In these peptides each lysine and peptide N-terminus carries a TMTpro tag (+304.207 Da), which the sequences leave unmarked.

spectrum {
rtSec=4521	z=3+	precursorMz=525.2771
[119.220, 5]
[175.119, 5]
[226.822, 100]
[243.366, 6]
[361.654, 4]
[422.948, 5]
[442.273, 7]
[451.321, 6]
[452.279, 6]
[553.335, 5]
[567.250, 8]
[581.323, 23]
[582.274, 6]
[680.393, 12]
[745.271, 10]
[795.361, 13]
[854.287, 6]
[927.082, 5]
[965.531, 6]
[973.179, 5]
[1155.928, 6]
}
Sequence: FEVVDIDNYR
Confidence: 0.99
Lower-ranked matches: none
Calculated monoisotopic mass: 1572.8109 Da
Error: -0.9 ppm
Matched intensity: 27%
Cleavages seen: 6 of 9
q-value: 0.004
Neutral mass: 1572.809 Da
Assigned peaks: 175.119 is y1 | 452.279 is b1 | 567.250 is y4 | 581.323 is b2 | 680.393 is b3 | 795.361 is y6

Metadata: The digestion used trypsin. Instrument for these spectra: Orbitrap Fusion Lumos.